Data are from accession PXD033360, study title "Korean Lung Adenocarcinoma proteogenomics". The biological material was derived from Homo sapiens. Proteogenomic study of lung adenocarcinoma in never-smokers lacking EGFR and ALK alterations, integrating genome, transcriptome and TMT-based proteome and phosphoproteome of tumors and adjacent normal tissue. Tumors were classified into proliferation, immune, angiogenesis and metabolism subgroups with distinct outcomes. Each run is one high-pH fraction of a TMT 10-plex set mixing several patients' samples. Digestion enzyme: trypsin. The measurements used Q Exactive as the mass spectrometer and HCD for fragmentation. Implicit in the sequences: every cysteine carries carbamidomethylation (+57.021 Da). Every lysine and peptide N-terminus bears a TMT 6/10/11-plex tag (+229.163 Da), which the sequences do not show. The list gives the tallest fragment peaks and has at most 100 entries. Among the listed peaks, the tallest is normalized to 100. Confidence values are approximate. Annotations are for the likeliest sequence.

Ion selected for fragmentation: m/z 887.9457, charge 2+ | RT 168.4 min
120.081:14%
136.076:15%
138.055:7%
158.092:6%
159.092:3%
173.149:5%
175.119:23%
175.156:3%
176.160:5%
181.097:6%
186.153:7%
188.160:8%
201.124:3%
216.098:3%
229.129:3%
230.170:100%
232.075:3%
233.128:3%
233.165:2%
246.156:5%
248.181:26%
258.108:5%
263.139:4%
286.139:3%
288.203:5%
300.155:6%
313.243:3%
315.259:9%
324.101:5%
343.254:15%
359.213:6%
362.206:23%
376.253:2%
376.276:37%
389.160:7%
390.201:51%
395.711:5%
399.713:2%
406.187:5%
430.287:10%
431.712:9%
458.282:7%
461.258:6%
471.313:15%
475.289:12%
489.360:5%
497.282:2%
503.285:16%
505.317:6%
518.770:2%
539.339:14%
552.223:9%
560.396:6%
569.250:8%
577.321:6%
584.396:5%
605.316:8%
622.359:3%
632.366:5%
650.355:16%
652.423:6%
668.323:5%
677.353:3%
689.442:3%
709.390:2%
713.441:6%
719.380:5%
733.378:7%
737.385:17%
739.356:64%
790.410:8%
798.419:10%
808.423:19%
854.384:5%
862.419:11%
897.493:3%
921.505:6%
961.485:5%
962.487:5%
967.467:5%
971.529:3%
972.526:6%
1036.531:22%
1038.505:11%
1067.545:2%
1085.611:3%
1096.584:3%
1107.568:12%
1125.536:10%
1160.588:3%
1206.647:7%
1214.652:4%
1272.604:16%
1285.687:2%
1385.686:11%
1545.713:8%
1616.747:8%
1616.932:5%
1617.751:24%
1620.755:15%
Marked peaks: 175.119 (y_1) | 246.156 (y_2) | 406.187 (y_3) | 569.250 (y_4) | 668.323 (y_5) | 739.356 (y_6) | 854.384 (y_7) | 967.467 (y_8) | 1038.505 (y_9) | 1125.536 (y_10) | 1272.604 (y_11) | 1385.686 (y_12) | 390.201 (b_1) | 503.285 (b_2) | 650.355 (b_3) | 737.385 (b_4) | 808.423 (b_5) | 921.505 (b_6) | 1036.531 (b_7) | 1107.568 (b_8) | 1206.647 (b_9) | 158.092 (y_1-NH3) | 229.129 (y_2-NH3) | 389.160 (y_3-NH3) | 552.223 (y_4-NH3) | 719.380 (b_4-H2O) | 790.410 (b_5-H2O) | 362.206 (a_1) | 475.289 (a_2) | 622.359 (a_3) | 709.390 (a_4) | 232.075 (internal-CA) | 263.139 (internal-VY) | 286.139 (internal-DAV) | 300.155 (internal-AID) | 324.101 (internal-YC) | 120.081 (Imm-F) | 136.076 (Imm-Y) | 230.170 (whole tag)
Plausible peptides:
1) CIFSAIDAVYCAR - firm
Modifications: only the fixed ones | Precursor error: +1.3 ppm | Intensity explained: 57% | Bonds covered: 12 of 12 | Taxon: Homo sapiens | Residues the ladder does not order: none